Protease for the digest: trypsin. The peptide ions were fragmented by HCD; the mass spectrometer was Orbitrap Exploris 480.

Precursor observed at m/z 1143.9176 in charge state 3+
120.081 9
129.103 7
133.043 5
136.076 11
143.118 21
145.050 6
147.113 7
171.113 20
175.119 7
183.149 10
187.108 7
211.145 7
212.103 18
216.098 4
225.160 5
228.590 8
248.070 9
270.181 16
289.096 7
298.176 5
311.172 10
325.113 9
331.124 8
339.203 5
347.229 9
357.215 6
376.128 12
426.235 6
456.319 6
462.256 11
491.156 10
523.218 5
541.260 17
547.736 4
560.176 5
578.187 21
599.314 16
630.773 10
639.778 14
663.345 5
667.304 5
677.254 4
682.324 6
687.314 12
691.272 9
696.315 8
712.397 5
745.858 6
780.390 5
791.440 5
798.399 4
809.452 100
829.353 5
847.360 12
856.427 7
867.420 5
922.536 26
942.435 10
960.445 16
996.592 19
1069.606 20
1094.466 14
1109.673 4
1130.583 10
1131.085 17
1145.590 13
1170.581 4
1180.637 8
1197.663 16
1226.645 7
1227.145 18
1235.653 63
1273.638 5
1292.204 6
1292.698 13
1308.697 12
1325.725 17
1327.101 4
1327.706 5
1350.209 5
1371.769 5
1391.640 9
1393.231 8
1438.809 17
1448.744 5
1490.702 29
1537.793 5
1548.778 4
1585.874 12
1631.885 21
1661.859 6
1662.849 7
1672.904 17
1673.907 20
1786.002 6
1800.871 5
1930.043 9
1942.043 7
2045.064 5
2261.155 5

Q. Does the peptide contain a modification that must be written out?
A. Yes, list carbamidomethylation on C5.

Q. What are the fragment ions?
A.
  120.08 immonium F
  129.10 y1-18
  133.04 immonium C(cam)
  143.12 a2
  147.11 y1
  171.11 b2
  183.15 int. IP-28
  187.11 int. VS
  211.15 int. IP
  216.10 int. QS
  248.07 int. SC[+57.0215]
  270.18 b3
  289.10 int. C[+57.0215]Q
  298.18 int. PIS
  331.12 int. QSD
  339.20 b4-18
  347.23 y3
  357.22 b4
  376.13 int. SC[+57.0215]Q
  426.24 int. PISQ
  462.26 y4
  491.16 int. C[+57.0215]QSD
  541.26 int. PISQD
  599.31 y5
  663.35 int. PLHDSL
  712.40 y6
  791.44 y7-18
  809.45 y7
  829.35 b8-18
  847.36 b8
  922.54 y8
  942.44 b9-18
  960.45 b9
  1069.61 y9
  1130.58 y20^2+
  1131.09 y20^2+ isotope
  1170.58 b11
  1180.64 y10-17
  1197.66 y10
  1226.65 y22-18^2+
  1227.15 y22-17^2+
  1235.65 y22^2+
  1292.20 y23^2+
  1292.70 y23^2+ isotope
  1308.70 y11-17
  1325.73 y11
  1393.23 y25^2+
  1438.81 y12
  1448.74 y26-17^2+
  1585.87 y13
  1672.90 y14
  1673.91 y14 isotope
  1786.00 y15
  1930.04 y17
  2045.06 y18

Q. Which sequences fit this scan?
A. GLVSC[+57.0215]QSDIPISQDGSLSFLQQFLPLHDSLK
Confidence: 99%

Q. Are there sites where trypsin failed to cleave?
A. None were missed.

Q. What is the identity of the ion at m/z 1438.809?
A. Identity of m/z 1438.809: y12 - the last 12 residues (LQQFLPLHDSLK), charge 1+.